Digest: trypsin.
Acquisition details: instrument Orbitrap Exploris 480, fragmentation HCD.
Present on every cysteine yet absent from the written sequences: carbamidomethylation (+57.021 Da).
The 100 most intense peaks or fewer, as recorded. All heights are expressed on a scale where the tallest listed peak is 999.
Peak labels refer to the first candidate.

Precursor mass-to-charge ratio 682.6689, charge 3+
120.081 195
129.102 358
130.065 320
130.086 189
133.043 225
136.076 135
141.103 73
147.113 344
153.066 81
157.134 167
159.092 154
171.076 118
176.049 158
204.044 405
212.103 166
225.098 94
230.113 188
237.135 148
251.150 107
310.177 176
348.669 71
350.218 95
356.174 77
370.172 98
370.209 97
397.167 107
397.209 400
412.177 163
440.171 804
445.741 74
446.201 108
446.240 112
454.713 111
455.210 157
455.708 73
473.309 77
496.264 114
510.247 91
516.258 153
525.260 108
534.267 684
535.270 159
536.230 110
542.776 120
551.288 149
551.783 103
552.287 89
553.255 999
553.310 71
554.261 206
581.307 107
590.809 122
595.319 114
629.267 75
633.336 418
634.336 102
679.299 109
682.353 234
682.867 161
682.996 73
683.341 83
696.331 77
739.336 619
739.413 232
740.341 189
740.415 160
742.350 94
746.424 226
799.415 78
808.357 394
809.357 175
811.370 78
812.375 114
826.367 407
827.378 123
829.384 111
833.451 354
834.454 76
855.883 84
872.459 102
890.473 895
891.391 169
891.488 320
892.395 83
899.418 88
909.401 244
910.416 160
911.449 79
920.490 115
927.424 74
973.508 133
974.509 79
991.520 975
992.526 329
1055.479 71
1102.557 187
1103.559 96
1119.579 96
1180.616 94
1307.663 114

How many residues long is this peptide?
Number of residues: 17.

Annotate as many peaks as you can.
147.113  y1
310.177  y2
397.209  y3
534.267  y4
633.336  y5
746.424  y6
833.451  y7
890.473  y8
445.741  y8++
991.520  y9
496.264  y9++
1119.579  y10
1307.663  y12
204.044  b1
440.171  b3
553.255  b4
739.336  b5
370.172  b5++
826.367  b6
1055.479  b8
129.102  y1-H2O
130.086  y1-NH3
516.258  y4-H2O
973.508  y9-H2O
1102.557  y10-NH3
551.288  y10-H2O++
551.783  y10-NH3++
808.357  b6-H2O
909.401  b7-H2O
455.210  b7-H2O++
176.049  a1
412.177  a3
525.260  a4
212.103  int TQ-H2O
225.098  int HS
230.113  int TQ
237.135  int VH
251.150  int HI
350.218  int VHI
133.043  C(cam) immonium
136.076  Y immonium
159.092  W immonium
455.708  b7-H2O++ M+1
535.270  y4 M+1
552.287  y10-NH3++ M+1
554.261  b4 M+1
634.336  y5 M+1
740.341  b5 M+1
809.357  b6-H2O M+1
827.378  b6 M+1
834.454  y7 M+1
974.509  y9-H2O M+1
992.526  y9 M+1
1103.559  y10-NH3 M+1

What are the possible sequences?
(+43.01)-CVHIWSTQTGSLVHSYK
Match confidence: probable, 90%

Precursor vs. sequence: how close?
m/z (calc) = 682.6669; error = +2.9 ppm.

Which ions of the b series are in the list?
b1, b3, b4, b5, b6 and b8.

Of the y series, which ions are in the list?
y1, y2, y3, y4, y5, y6, y7, y8, y9, y10 and y12.

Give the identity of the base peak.
m/z 553.255 = b4; the first 4 residues (CVHI), charge 1+.